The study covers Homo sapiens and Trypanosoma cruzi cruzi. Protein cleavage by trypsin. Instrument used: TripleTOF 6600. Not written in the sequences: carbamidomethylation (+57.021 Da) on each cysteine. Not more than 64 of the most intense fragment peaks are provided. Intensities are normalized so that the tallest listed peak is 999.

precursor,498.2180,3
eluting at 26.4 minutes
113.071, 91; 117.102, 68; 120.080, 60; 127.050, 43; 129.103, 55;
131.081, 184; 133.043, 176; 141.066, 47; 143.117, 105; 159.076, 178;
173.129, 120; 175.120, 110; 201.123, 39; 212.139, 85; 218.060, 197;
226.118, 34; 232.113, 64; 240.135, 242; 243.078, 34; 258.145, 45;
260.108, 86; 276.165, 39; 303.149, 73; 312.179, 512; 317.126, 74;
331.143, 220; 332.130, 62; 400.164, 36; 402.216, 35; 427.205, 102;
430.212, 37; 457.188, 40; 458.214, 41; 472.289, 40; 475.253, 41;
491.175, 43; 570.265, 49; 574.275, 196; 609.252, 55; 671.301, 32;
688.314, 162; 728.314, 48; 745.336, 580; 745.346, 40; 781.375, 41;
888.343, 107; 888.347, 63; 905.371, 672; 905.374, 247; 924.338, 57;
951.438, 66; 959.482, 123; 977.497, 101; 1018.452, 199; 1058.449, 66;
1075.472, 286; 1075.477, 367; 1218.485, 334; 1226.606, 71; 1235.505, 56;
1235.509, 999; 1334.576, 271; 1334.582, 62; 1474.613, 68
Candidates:
#1 GTVCGLCGNFDHR (very high, 99%)
Formula: C60H93N21O20S2 | Theoretical neutral mass: 1491.6347 Da | Mass error: -1.7 ppm | Share of listed intensity explained: 64% | Bonds covered: 11 of 12 | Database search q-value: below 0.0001 | Protein match: Mucin-2 (MUC2, Q02817) | Species: Homo sapiens | Precursor neutral mass: 1491.632 Da | Order taken from the database: G1-T2
Fragment ions: y1 at 175.12 | y2 at 312.18 | y3 at 427.21 | y4 at 574.28 | y5 at 688.31 | y6 at 745.34 | y7 at 905.37 | y8 at 1018.45 | y9 at 1075.47 | y10 at 1235.51 | y11 at 1334.58 | b2 at 159.08 | b3 at 258.15 | y6-NH3 at 728.31 | y7-NH3 at 888.34 | y9-NH3 at 1058.45 | y10-NH3 at 1218.49 | y10-H2O++ at 609.25 | b2-H2O at 141.07 | b3-H2O at 240.14 | b4-H2O at 400.16 | b5-H2O at 457.19 | b6-H2O at 570.27 | a2 at 131.08 | int TV-CO at 173.13 | int TV at 201.12 | int CG at 218.06 | int VC-CO at 232.11 | int VC at 260.11 | int VCG at 317.13 | int CGL at 331.14 | int VCGL at 430.21 | int CGLC at 491.18 | immonium F at 120.08 | immonium C(cam) at 133.04